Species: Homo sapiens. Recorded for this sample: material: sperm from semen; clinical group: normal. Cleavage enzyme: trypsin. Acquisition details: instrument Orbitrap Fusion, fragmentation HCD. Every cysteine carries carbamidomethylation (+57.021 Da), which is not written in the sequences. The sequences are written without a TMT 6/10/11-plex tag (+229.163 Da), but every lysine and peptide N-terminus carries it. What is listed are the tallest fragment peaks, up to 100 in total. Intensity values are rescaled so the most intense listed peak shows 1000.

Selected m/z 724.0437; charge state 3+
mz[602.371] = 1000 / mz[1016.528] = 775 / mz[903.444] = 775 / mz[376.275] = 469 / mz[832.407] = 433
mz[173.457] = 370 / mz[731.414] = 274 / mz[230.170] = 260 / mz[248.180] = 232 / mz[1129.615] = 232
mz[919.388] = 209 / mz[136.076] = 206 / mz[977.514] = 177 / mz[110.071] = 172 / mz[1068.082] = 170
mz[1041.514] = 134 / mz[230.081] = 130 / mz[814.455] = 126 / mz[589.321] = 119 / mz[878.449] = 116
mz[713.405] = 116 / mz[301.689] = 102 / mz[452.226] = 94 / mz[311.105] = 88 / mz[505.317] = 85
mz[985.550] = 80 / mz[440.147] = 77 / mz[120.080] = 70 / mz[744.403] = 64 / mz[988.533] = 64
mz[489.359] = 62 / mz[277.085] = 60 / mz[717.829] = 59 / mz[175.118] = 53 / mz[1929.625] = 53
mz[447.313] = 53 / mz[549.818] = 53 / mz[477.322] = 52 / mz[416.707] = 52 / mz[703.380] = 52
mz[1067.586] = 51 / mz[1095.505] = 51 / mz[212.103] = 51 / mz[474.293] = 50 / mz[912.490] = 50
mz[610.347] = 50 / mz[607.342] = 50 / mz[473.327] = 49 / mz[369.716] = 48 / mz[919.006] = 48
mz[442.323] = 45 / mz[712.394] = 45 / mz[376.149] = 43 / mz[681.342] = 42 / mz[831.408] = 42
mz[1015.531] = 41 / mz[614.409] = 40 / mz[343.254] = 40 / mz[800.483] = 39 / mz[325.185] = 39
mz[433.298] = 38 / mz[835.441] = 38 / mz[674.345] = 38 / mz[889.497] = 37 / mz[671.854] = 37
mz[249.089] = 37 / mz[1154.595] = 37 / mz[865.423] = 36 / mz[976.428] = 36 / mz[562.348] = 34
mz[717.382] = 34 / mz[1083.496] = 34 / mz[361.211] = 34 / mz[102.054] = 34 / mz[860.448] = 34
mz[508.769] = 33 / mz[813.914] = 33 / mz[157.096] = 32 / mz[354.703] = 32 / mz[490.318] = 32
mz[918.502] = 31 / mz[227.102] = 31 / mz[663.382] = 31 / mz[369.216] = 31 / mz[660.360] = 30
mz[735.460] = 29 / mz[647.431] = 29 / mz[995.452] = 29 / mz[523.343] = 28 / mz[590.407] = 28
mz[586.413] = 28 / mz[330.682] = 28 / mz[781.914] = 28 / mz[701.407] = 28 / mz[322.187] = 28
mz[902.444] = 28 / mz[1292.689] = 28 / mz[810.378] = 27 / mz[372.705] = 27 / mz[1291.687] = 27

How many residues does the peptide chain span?
Residues: 15.

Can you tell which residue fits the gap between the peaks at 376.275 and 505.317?
Subtraction gives 129.042, which matches the residue mass of glutamate (E) (129.043).

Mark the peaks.
102.054: immonium E | 136.076: immonium Y | 227.102: int. EP | 230.170: whole tag | 249.089: int. M(ox)E-CO | 277.085: int. M(ox)E | 301.689: y3²⁺ | 311.105: int. YM(ox) | 361.211: b1 | 376.275: y1 | 440.147: int. YM(ox)E | 474.293: b2 | 505.317: y2 | 589.321: b3 | 602.371: y3 | 660.360: b4 | 713.405: y4-H2O | 717.382: b5 | 731.414: y4 | 814.455: y5-CH4SO | 832.407: b6 | 878.449: y5 | 903.444: b7 | 977.514: y6-CH4SO | 988.533: a8 | 1016.528: b8 | 1041.514: y6 | 1129.615: b9 | 1154.595: y7

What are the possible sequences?
MIDAGDALIYM(ox)EPEK
Chance of being right: 99%

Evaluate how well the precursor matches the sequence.
The m/z should be 724.0441 in theory, so the error is -0.5 ppm.

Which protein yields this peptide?
Leucine--tRNA ligase, cytoplasmic (LARS1, Q9P2J5), residues 498 to 512.

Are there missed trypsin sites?
Missed cleavages: none.

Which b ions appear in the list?
b1, b2, b3, b4, b5, b6, b7, b8 and b9.